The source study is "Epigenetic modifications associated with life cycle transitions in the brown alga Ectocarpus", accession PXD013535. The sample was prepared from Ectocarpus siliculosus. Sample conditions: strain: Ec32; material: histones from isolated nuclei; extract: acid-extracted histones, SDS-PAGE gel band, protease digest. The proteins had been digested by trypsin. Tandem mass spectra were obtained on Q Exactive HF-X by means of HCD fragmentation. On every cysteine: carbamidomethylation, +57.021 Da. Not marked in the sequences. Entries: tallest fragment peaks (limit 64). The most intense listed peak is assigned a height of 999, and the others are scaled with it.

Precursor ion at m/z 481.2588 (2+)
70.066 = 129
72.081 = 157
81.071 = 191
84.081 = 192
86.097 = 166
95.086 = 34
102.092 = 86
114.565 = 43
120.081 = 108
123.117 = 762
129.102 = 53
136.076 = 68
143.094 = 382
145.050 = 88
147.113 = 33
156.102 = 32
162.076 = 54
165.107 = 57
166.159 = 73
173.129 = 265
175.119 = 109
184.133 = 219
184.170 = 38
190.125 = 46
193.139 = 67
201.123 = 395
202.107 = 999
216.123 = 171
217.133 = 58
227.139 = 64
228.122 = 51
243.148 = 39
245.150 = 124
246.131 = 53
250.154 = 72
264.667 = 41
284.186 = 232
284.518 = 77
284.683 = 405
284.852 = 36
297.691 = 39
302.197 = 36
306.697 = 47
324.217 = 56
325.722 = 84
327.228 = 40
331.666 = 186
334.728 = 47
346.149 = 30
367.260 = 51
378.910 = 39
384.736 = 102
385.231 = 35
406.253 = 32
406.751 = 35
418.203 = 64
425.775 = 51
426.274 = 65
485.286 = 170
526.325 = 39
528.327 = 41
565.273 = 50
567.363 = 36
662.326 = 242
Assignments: b2 at 201.123 | a2 at 173.129 | y6 at 662.326 | y6++ at 331.666 | imm(L/I) at 86.097 | imm(V) at 72.081 | imm(P) at 70.066 | y1 at 175.119 | imm(F) at 120.081 | y4 at 418.203 | y5 at 565.273
Call: SLVPFAGDR
Conf.: secure
Could also be: none
Mods: none
Molecular formula: C43H68N12O13
Mass error: +0.2 ppm
Explained intensity: 24%
Measured neutral mass: 960.503 Da
Residues the ladder does not order: S1-L2, A6-D8